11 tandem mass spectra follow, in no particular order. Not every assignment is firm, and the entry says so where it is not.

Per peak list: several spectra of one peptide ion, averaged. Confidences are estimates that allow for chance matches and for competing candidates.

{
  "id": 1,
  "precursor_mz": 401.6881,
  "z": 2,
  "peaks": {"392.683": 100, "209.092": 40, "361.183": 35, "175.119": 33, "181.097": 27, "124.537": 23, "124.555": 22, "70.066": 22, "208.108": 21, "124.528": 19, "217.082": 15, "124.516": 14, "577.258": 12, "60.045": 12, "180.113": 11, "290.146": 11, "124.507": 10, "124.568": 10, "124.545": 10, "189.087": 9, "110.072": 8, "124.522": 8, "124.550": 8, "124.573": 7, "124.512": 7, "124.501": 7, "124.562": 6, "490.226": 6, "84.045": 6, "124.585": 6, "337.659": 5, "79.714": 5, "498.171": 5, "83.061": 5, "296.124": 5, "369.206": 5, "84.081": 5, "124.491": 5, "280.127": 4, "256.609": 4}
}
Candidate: QPSEADR
How sure: near certain, 99%
Modified residues: none; Chemical formula: C31H51N11O14; Calculated mass: 801.3617 Da; Intensity explained: 59%; Source protein: Flavohemoprotein (hmp, P24232); Residues whose order the peaks leave open: none
Peak assignments: 60.05 [immonium S], 70.07 [immonium P], 84.05 [immonium E-H2O], 175.12 [y1], 189.09 [int(SE-CO)], 208.11 [b2-H2O], 209.09 [b2-NH3], 217.08 [int(SE)], 280.13 [y5-H2O(2+)], 290.15 [y2], 296.12 [b3-NH3], 337.66 [y6(2+)], 361.18 [y3], 392.68 [prec-H2O(2+)], 490.23 [y4], 577.26 [y5]

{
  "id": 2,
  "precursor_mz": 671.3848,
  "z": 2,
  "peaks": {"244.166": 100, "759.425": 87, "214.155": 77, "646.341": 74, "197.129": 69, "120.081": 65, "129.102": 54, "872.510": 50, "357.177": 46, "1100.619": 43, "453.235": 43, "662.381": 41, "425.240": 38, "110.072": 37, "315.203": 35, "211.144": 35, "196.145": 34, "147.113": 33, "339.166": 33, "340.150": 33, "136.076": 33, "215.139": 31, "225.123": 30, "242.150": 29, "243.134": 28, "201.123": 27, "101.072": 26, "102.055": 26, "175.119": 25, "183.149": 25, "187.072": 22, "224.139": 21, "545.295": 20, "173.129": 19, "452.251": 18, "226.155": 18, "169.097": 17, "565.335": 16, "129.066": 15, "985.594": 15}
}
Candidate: QLDLLITTEAPK
How sure: near certain, 99%
Modified residues: none; Chemical formula: C60H104N14O20; Calculated mass: 1340.7551 Da; Intensity explained: 73%; Source protein: HTH-type transcriptional regulator HdfR (hdfR, P0A8R9); Residues whose order the peaks leave open: Q1-L2, T8-E9
Peak assignments: 101.07 [a1], 102.06 [immonium E], 129.10 [y1-H2O], 147.11 [y1], 169.10 [int(AP)], 197.13 [int(IT-H2O)], 214.16 [a2], 215.14 [int(IT)], 224.14 [b2-H2O], 225.12 [b2-NH3], 226.16 [y2-H2O], 242.15 [b2], 244.17 [y2], 315.20 [y3], 339.17 [b3-H2O], 340.15 [b3-NH3], 357.18 [b3], 452.25 [b4-H2O], 453.24 [b4-NH3], 545.30 [y5], 565.34 [b5-H2O], 646.34 [y6], 662.38 [prec-H2O(2+)], 759.43 [y7], 872.51 [y8], 985.59 [y9], 1100.62 [y10]

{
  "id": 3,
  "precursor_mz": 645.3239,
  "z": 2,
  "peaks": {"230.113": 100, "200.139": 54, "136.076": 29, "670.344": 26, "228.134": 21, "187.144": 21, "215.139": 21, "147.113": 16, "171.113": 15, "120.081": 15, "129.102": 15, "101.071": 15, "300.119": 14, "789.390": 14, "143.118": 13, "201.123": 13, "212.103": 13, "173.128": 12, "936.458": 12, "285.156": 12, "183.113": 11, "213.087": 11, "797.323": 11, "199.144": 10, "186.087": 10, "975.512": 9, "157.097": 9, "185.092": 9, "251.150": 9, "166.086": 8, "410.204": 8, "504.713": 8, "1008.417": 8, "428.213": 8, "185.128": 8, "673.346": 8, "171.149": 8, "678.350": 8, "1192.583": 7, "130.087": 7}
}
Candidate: PSDVNVMAESLK
How sure: very likely, 90%
Modified residues: none; Chemical formula: C54H92N14O20S; Calculated mass: 1288.6333 Da; Intensity explained: 14%; Source protein: DNA topoisomerase 1 (topA, P06612); Residues whose order the peaks leave open: V4-V6, M7-L11
Peak assignments: 129.10 [y1-H2O], 130.09 [y1-NH3], 147.11 [y1], 157.10 [a2], 185.09 [b2], 300.12 [b3], 678.35 [y6], 1192.58 [y11]

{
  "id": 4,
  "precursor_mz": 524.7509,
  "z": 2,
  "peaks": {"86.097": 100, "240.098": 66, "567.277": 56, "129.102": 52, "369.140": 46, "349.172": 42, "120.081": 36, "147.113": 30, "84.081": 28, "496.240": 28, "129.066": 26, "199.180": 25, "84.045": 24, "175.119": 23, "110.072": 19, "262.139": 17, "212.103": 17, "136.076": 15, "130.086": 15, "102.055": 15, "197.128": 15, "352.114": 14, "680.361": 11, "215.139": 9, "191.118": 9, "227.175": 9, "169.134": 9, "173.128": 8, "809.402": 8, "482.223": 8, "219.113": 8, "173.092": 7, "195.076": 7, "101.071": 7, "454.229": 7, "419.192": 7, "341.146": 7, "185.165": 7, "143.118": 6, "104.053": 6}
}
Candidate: Q[Gln->pyro-Glu]QEIAFSDK
How sure: near certain, 99%
Modified residues: cyclisation to pyroglutamate on Q1; Chemical formula: C46H69N11O17; Calculated mass: 1047.4873 Da; Intensity explained: 77%; Source protein: Lysine/arginine/ornithine-binding periplasmic protein (argT, P09551); Residues whose order the peaks leave open: Q1-Q2
Peak assignments: 84.05 [a1], 84.08 [immonium K-NH3], 86.10 [immonium L/I], 101.07 [immonium Q], 102.06 [immonium E], 120.08 [immonium F], 129.10 [y1-H2O], 130.09 [y1-NH3], 147.11 [y1], 191.12 [int(AF-CO)], 212.10 [a2], 219.11 [int(AF)], 240.10 [b2], 262.14 [y2], 341.15 [a3], 349.17 [y3], 352.11 [b3-NH3], 369.14 [b3], 454.23 [a4], 482.22 [b4], 496.24 [y4], 567.28 [y5], 680.36 [y6], 809.40 [y7]

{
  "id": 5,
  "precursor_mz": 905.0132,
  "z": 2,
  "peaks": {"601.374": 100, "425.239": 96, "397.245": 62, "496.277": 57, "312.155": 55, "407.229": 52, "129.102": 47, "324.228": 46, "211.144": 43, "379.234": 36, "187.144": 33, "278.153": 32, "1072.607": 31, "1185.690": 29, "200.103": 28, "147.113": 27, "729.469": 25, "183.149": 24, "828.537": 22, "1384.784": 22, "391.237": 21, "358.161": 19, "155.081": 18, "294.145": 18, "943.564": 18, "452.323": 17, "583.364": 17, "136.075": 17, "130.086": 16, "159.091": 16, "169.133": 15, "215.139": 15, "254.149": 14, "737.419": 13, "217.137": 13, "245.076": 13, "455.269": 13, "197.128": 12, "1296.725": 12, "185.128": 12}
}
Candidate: Q[Gln->pyro-Glu]VTIAQLEDVKPLLMK
How sure: near certain, 99%
Modified residues: cyclisation to pyroglutamate on Q1; Chemical formula: C82H141N19O24S; Calculated mass: 1808.0118 Da; Intensity explained: 88%; Source protein: High-affinity zinc uptake system protein ZnuA (znuA, P39172); Residues whose order the peaks leave open: Q1-T3, P12-L13
Peak assignments: 129.10 [y1-H2O], 130.09 [y1-NH3], 147.11 [y1], 183.15 [int(PL-CO)], 185.13 [int(IA)], 187.14 [int(TI-CO)], 197.13 [int(TI-H2O)], 200.10 [int(AQ)], 211.14 [int(PL)], 215.14 [int(TI)], 245.08 [int(ED)], 278.15 [y2], 294.15 [b3-H2O], 312.16 [b3], 324.23 [int(PLL)], 358.16 [int(LED)], 391.24 [y3], 397.25 [a4], 407.23 [b4-H2O], 425.24 [b4], 452.32 [int(KPLL)], 455.27 [int(PLLM)], 496.28 [b5], 601.37 [y5], 729.47 [y6], 737.42 [b7], 828.54 [y7], 943.56 [y8], 1072.61 [y9], 1185.69 [y10], 1296.73 [y11-NH3], 1384.78 [y12]

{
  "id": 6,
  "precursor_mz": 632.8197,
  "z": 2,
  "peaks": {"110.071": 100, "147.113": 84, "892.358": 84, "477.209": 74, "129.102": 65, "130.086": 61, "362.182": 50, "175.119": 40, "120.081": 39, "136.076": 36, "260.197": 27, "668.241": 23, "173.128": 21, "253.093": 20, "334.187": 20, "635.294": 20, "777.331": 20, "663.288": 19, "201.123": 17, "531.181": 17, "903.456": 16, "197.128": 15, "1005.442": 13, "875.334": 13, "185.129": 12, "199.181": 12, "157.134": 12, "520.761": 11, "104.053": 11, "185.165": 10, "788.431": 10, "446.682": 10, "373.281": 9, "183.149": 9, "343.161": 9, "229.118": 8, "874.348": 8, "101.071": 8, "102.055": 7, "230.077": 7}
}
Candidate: Q[Gln->pyro-Glu]IHDWNDLIK
How sure: near certain, 99%
Modified residues: cyclisation to pyroglutamate on Q1; Chemical formula: C58H85N15O17; Calculated mass: 1263.6248 Da; Intensity explained: 77%; Source protein: Sulfate-binding protein (sbp, P0AG78); Residues whose order the peaks leave open: Q1-I2
Peak assignments: 110.07 [immonium H], 129.10 [y1-H2O], 130.09 [y1-NH3], 147.11 [y1], 197.13 [a2], 201.12 [int(DL-CO)], 229.12 [int(DL)], 230.08 [int(ND)], 253.09 [int(HD)], 260.20 [y2], 334.19 [a3], 343.16 [int(NDL)], 362.18 [b3], 373.28 [y3], 446.68 [b7(2+)], 477.21 [b4], 520.76 [y8(2+)], 531.18 [int(DWND)], 635.29 [a5], 663.29 [b5], 777.33 [b6], 788.43 [y6], 874.35 [b7-H2O], 875.33 [b7-NH3], 892.36 [b7], 903.46 [y7], 1005.44 [b8]

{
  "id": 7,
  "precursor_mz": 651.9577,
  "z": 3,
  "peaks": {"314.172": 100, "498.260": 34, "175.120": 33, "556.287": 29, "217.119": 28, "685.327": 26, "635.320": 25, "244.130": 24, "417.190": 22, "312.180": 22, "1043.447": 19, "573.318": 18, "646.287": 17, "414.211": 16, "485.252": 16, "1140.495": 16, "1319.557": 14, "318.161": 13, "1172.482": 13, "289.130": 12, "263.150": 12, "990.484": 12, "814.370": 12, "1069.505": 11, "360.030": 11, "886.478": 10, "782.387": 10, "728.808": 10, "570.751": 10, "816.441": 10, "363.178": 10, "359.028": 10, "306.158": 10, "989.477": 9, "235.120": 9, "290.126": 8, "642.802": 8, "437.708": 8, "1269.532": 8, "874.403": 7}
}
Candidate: RAADAAEEGGDEFHWHR
How sure: near certain, 99%
Modified residues: none; Chemical formula: C83H116N28O28; Calculated mass: 1952.8514 Da; Intensity explained: 50%; Source protein: Chromosome partition protein MukF (mukF, P60293); Residues whose order the peaks leave open: R1-D4, G9-D11
Peak assignments: 175.12 [y1], 312.18 [y2], 318.16 [y4(2+)], 414.21 [b4], 485.25 [b5], 498.26 [y3], 556.29 [b6], 570.75 [y9(2+)], 635.32 [y4], 646.29 [prec-NH3(3+)], 685.33 [b7], 728.81 [b14(2+)], 782.39 [y5], 814.37 [b8], 1043.45 [b11], 1140.50 [y9], 1172.48 [b12], 1269.53 [y10], 1319.56 [b13]

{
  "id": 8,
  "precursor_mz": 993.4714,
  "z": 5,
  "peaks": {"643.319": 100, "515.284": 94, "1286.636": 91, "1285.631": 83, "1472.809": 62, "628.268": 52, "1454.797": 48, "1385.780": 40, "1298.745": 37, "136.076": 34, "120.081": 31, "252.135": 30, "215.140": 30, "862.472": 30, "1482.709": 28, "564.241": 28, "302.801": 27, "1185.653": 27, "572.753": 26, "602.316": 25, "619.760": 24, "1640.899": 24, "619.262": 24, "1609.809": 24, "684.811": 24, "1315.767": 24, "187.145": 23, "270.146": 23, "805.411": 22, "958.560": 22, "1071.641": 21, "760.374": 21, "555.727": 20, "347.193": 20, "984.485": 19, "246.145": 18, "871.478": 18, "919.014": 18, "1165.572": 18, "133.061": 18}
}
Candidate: QGNSHWMTNAQLLGDFSIDNYQLYSLGHYPGAVPGNGTVHGEVYR
How sure: toss-up, 60%
Alternatives: none of these (toss-up, 40%)
Peak assignments: 120.08 [immonium F], 136.08 [immonium Y], 555.73 [b10-NH3(2+)], 564.24 [b10(2+)], 619.26 [b11-H2O(2+)], 619.76 [b11-NH3(2+)], 628.27 [b11(2+)], 643.32 [y12(2+)], 684.81 [b12(2+)], 760.37 [y6], 805.41 [y16(2+)], 1165.57 [y22(2+)], 1285.63 [y12], 1286.64 [y12 13C], 1609.81 [y16]

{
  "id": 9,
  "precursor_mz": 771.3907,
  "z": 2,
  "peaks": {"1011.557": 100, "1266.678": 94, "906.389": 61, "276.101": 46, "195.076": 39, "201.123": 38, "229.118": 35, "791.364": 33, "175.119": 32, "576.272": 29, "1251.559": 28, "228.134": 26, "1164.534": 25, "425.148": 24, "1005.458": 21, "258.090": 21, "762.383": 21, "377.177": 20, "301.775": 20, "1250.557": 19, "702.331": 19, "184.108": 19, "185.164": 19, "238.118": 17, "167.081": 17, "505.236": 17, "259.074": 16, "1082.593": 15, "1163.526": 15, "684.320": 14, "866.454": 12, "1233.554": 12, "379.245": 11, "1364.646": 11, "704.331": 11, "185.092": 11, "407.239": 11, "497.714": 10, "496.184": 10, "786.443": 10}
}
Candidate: QM[Oxidation]PSAPQGLEQLAR
How sure: very likely, 90%
Modified residues: oxidation on M2; Chemical formula: C64H108N20O22S; Calculated mass: 1540.7668 Da; Intensity explained: 35%; Source protein: Thiamine-phosphate synthase (thiE, P30137); Residues whose order the peaks leave open: Q1-M2, P3-S4, P6-Q7, G8-A13
Peak assignments: 175.12 [y1], 258.09 [b2-H2O], 259.07 [b2-NH3], 276.10 [b2], 762.38 [prec-H2O(2+)], 786.44 [y7], 1011.56 [y9], 1082.59 [y10], 1266.68 [y12]

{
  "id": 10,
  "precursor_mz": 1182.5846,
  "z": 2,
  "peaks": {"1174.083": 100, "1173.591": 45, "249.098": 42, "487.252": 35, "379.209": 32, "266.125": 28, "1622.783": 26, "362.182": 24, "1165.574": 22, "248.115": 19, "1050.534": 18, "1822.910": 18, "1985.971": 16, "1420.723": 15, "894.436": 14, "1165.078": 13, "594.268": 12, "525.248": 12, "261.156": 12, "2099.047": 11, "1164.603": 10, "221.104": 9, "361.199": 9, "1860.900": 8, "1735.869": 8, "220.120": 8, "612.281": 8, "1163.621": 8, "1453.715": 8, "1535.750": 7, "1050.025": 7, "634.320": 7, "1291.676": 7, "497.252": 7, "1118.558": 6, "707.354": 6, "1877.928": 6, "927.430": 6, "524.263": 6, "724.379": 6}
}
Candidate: QHLYSISDEQLRPYFPENK
How sure: near certain, 99%
Modified residues: none; Chemical formula: C107H158N28O33; Calculated mass: 2363.1546 Da; Intensity explained: 87%; Source protein: Oligopeptidase A (prlC, P27298); Residues whose order the peaks leave open: P13-Y14, P16-E17, N18-K19
Peak assignments: 248.12 [b2-H2O], 249.10 [b2-NH3], 261.16 [y2], 266.13 [b2], 361.20 [b3-H2O], 362.18 [b3-NH3], 379.21 [b3], 487.25 [y4], 524.26 [b4-H2O], 525.25 [b4-NH3], 612.28 [b5-NH3], 634.32 [y5], 724.38 [b6-H2O], 894.44 [y7], 927.43 [b8-NH3], 1050.03 [y17(2+)], 1050.53 [y8], 1118.56 [y18(2+)], 1163.62 [y9], 1173.59 [prec-H2O(2+)], 1174.08 [prec-NH3(2+)], 1291.68 [y10], 1420.72 [y11], 1453.72 [b12-NH3], 1535.75 [y12], 1622.78 [y13], 1735.87 [y14], 1822.91 [y15], 1860.90 [b15-NH3], 1877.93 [b15], 1985.97 [y16], 2099.05 [y17]

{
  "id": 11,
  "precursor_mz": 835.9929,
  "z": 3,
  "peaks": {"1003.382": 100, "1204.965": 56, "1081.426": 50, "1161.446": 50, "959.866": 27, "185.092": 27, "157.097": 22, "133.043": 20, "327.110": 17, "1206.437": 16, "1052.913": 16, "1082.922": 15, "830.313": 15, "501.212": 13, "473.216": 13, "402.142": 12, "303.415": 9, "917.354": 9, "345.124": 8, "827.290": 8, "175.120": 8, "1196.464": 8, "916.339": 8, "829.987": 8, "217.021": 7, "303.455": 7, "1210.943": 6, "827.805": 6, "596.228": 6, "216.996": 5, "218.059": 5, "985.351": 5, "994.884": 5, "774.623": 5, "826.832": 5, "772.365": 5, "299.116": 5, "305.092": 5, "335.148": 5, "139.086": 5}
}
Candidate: PSC[Carbamidomethyl]GVSSC[Carbamidomethyl]C[Carbamidomethyl]RPLC[Carbamidomethyl]C[Carbamidomethyl]QTTC[Carbamidomethyl]C[Carbamidomethyl]R
How sure: near certain, 99%
Modified residues: carbamidomethylation on C3, carbamidomethylation on C8, carbamidomethylation on C9, carbamidomethylation on C13, carbamidomethylation on C14, carbamidomethylation on C18 and carbamidomethylation on C19; Chemical formula: C92H156N34O34S7; Calculated mass: 2504.9568 Da; Intensity explained: 83%; Residues whose order the peaks leave open: C8-C13, C14-T16, T17-C18
Peak assignments: 133.04 [immonium C(cam)], 157.10 [a2], 175.12 [y1], 185.09 [b2], 218.06 [int(C[Carbamidomethyl]G)], 305.09 [int(SC[Carbamidomethyl]G)], 327.11 [b3-H2O], 335.15 [y2], 345.12 [b3], 402.14 [b4], 473.22 [a5], 501.21 [b5], 596.23 [y4], 774.62 [y18(3+)], 827.81 [y12-NH3(2+)], 829.99 [prec-H2O(3+)], 830.31 [prec-NH3(3+)], 916.34 [y13(2+)], 959.87 [y14(2+)], 985.35 [y7], 994.88 [y15-NH3(2+)], 1003.38 [y15(2+)], 1052.91 [y16(2+)], 1081.43 [y17(2+)], 1161.45 [y18(2+)], 1196.46 [y19-NH3(2+)], 1204.97 [y19(2+)]

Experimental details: The sample was sourced from Escherichia coli. Frag. method: HCD.